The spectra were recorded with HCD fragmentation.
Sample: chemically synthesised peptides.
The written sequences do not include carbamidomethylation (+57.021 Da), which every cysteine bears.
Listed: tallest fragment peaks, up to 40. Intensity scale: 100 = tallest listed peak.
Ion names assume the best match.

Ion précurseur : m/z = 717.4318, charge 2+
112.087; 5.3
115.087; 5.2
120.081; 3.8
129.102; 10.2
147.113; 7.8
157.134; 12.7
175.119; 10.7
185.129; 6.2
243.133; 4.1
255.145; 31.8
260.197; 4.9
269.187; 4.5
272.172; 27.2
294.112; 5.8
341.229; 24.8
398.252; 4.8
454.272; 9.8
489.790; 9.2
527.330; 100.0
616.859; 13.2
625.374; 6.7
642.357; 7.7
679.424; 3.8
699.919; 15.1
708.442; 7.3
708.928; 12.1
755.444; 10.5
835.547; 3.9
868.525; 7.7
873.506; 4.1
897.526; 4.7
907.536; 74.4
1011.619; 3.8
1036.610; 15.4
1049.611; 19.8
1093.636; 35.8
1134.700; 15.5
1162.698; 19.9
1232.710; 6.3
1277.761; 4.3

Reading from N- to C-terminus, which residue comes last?
Arginine, i.e. R.

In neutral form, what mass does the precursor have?
With 1.00728 as the proton mass, (m/z − 1.00728) × 2 = 1432.849 Da.

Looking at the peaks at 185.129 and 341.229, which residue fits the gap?
The separation is 156.100, consistent with arginine (R) at residue mass 156.101.

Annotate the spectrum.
{"y5": 527.330, "b9": 907.536, "y11": 1093.636, "y2-NH3": 255.145, "y2": 272.172, "b3": 341.229, "b12": 1162.698, "b11": 1049.611, "a12": 1134.700, "y10": 1036.610, "y12-NH3 2+": 616.859, "a2": 157.134, "y1": 175.119, "y7": 755.444, "b9 2+": 454.272, "b10 2+": 489.790, "y6": 642.357, "y8": 868.525, "y12 2+": 625.374, "y12-NH3": 1232.710, "b2": 185.129, "R-NH3 immonium": 112.087, "b4": 398.252, "b7": 679.424}

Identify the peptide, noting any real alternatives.
ALRGPALLDAAIPR
Match confidence: 99%

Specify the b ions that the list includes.
b2, b3, b4, b7, b9, b10, b11 and b12.

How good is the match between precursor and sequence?
Calculated m/z: 717.4330; error: -1.7 ppm.

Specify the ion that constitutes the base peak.
The ion y5 accounts for m/z 527.330: the last 5 residues (AAIPR), charge 1+.

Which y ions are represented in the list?
y1, y2, y5, y6, y7, y8, y10, y11 and y12.